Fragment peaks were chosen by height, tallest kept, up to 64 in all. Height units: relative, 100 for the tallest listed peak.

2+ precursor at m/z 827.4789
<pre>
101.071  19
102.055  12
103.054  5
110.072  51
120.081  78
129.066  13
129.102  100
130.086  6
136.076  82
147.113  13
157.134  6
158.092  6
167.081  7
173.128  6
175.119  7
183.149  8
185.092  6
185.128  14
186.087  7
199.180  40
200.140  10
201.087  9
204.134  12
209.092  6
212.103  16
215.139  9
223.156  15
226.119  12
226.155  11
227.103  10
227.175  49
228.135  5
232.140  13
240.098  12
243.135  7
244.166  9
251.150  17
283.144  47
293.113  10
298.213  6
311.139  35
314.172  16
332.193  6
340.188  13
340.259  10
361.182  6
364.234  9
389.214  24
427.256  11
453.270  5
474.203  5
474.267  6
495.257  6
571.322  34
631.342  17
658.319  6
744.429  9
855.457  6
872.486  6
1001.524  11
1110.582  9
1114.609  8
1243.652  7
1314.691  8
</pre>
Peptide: ILLAELEQLK(+114.03)GQGK - 90%
Molecular formula: C74H128N18O24
Calculated mass: 1652.9349 Da
Error: +5.1 ppm
Share of listed intensity explained: 38%
Backbone bonds with an ion: 12 of 13
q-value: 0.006
Protein's organism: Homo sapiens
Residues whose order the peaks leave open: none
Peak assignments:
  147.113 y1
  204.134 y2
  332.193 y3
  389.214 y4
  631.342 y5
  744.429 y6
  872.486 y7
  1001.524 y8
  1114.609 y9
  1243.652 y10
  1314.691 y11
  227.175 b2
  340.259 b3
  129.102 y1-H2O
  130.086 y1-NH3
  855.457 y7-NH3
  199.180 a2
  298.213 int. LLA
  314.172 int. LAE
  427.256 int. LLAE
  101.071 immonium Q
  102.055 immonium E

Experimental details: Organism: Homo sapiens. Protein digestion was performed with trypsin. Acquired on Q Exactive with HCD.